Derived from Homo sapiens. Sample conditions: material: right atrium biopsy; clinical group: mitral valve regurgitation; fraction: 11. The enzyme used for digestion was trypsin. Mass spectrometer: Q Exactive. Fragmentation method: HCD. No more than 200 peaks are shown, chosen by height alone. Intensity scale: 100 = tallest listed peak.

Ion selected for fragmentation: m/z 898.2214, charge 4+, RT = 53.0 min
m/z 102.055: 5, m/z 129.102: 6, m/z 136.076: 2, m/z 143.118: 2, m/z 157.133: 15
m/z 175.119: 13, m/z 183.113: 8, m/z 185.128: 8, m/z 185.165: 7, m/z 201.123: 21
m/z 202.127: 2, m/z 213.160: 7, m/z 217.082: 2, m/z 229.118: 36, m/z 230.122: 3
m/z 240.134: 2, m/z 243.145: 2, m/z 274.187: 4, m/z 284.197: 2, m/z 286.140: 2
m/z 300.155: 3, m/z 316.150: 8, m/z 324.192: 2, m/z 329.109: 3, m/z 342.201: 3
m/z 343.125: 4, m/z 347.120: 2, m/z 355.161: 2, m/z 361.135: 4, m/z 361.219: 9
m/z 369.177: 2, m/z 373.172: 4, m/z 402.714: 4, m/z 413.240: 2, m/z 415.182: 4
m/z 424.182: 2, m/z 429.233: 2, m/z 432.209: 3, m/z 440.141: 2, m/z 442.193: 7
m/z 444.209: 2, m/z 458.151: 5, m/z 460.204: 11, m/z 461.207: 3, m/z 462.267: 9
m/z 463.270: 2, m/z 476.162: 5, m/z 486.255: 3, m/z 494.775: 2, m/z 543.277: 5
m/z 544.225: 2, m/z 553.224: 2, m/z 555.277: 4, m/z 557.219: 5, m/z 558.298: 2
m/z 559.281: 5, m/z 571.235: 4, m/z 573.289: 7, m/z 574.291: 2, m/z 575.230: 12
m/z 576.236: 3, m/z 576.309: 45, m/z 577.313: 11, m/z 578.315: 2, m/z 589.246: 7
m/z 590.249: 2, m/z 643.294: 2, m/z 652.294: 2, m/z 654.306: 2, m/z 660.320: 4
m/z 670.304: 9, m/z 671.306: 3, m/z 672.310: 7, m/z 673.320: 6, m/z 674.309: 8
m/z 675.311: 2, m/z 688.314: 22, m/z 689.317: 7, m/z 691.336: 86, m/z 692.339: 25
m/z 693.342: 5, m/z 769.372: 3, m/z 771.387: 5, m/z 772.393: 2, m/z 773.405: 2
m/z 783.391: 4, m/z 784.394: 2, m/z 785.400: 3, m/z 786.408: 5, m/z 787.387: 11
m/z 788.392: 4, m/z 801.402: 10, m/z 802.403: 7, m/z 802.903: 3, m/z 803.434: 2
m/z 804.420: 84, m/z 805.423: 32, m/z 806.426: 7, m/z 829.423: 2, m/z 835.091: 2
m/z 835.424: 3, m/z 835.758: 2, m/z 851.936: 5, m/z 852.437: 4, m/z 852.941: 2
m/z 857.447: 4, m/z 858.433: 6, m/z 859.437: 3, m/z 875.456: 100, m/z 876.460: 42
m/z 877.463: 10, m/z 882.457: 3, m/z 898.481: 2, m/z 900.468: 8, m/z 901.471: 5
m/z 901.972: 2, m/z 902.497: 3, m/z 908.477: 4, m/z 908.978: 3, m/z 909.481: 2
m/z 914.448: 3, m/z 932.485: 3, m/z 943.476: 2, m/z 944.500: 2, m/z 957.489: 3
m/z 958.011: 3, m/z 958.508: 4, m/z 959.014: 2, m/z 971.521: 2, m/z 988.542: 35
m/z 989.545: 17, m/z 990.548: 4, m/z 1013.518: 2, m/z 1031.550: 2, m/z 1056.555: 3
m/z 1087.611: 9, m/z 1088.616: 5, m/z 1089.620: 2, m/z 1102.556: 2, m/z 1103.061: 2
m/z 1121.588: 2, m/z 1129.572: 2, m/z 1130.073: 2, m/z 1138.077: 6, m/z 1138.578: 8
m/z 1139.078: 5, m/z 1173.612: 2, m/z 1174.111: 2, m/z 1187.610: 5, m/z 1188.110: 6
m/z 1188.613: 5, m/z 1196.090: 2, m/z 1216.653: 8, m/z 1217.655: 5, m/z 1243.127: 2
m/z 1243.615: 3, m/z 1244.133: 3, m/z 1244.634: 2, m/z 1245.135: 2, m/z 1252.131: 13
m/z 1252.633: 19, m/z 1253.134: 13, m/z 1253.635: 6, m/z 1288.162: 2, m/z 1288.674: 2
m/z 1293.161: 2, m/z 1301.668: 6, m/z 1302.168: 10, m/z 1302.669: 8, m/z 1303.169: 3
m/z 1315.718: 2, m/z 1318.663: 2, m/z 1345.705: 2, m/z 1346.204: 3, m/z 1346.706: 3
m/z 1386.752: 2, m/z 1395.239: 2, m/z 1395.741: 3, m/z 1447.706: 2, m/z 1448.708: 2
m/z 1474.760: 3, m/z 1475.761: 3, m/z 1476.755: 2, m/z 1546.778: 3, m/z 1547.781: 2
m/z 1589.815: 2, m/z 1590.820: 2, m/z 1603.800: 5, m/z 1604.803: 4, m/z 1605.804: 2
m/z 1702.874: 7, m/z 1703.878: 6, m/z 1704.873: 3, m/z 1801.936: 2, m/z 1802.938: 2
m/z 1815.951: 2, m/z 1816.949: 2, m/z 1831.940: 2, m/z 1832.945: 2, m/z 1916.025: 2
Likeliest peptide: IDSGSEVIVGVNKYQLEKEDAVEVLAIDNTSVR
Estimated probability: 99%
Modifications: none
Theoretical neutral mass: 3588.8523 Da
Explained intensity: 81%
Protein match: Methylmalonyl-CoA mutase, mitochondrial (MMUT, P22033)
Observed mass: 3588.856 Da
Matched peaks:
* 102.06 = imm(E)
* 136.08 = imm(Y)
* 157.13 = internal LA-CO
* 175.12 = y1
* 185.13 = internal LA
* 185.17 = internal VI-CO
* 201.12 = a2
* 202.13 = a2 isotope
* 213.16 = internal VI
* 217.08 = internal SE
* 229.12 = b2
* 230.12 = b2 isotope
* 243.15 = internal NK
* 274.19 = y2
* 284.20 = internal VLA
* 286.14 = internal DAV
* 300.16 = internal AVE
* 316.15 = b3
* 324.19 = internal EVI-H2O
* 342.20 = internal EVI
* 347.12 = internal DSGS
* 355.16 = b4-H2O
* 361.14 = internal SGSE
* 361.22 = y3
* 373.17 = b4
* 402.71 = y7++
* 413.24 = internal EVLA
* 415.18 = internal EDAV
* 429.23 = internal SEVI
* 432.21 = a5
* 442.19 = b5-H2O
* 444.21 = internal KEDA
* 460.20 = b5
* 461.21 = b5 isotope
* 462.27 = y4
* 463.27 = y4 isotope
* 494.78 = y9++
* 558.30 = y5-H2O
* 559.28 = y5-NH3
* 571.24 = b6-H2O
* 576.31 = y5
* 577.31 = y5 isotope
* 578.32 = y5 2nd isotope
* 589.25 = b6
* 590.25 = b6 isotope
* 660.32 = a7
* 670.30 = b7-H2O
* 671.31 = b7-H2O isotope
* 674.31 = y6-NH3
* 675.31 = y6-NH3 isotope
* 688.31 = b7
* 689.32 = b7 isotope
* 691.34 = y6
* 692.34 = y6 isotope
* 693.34 = y6 2nd isotope
* 773.41 = a8
* 783.39 = b8-H2O
* 784.39 = b8-H2O isotope
* 786.41 = y7-H2O
* 787.39 = y7-NH3
* 788.39 = y7-NH3 isotope
* 801.40 = b8
* 802.40 = b8 isotope
* 804.42 = y7
* 805.42 = y7 isotope
* 806.43 = y7 2nd isotope
* 835.09 = b23+++
* 835.42 = b23+++ isotope
* 835.76 = b23+++ 2nd isotope
* 857.45 = y8-H2O
* 858.43 = y8-NH3
* 859.44 = y8-NH3 isotope
* 875.46 = y8
* 876.46 = y8 isotope
* 877.46 = y8 2nd isotope
* 882.46 = b9-H2O
* 900.47 = b9
* 901.47 = b9 isotope
* 957.49 = b10
* 971.52 = y9-NH3
* 988.54 = y9
* 989.55 = y9 isotope
* 990.55 = y9 2nd isotope
* 1056.56 = b11
* 1087.61 = y10
* 1088.62 = y10 isotope
* 1089.62 = y10 2nd isotope
* 1102.56 = b20++
* 1103.06 = b20++ isotope
* 1129.57 = b21-NH3++
* 1130.07 = b21-NH3++ isotope
* 1138.08 = b21++
* 1138.58 = b21++ isotope
* 1139.08 = b21++ 2nd isotope
* 1187.61 = b22++
* 1188.11 = b22++ isotope
* 1188.61 = b22++ 2nd isotope
* 1216.65 = y11
* 1217.66 = y11 isotope
* 1243.13 = b23-H2O++
* 1252.13 = b23++
* 1252.63 = b23++ isotope
* 1253.13 = b23++ 2nd isotope
* 1253.64 = b23++ 3rd isotope
* 1293.16 = b24-NH3++
* 1301.67 = b24++
* 1302.17 = b24++ isotope
* 1302.67 = b24++ 2nd isotope
* 1303.17 = b24++ 3rd isotope
* 1315.72 = y12
* 1345.71 = y24++
* 1346.20 = y24++ isotope
* 1346.71 = y24++ 2nd isotope
* 1386.75 = y13
* 1395.24 = y25++
* 1395.74 = y25++ isotope
* 1589.82 = b15
* 1590.82 = b15 isotope
* 1831.94 = b17
* 1832.95 = b17 isotope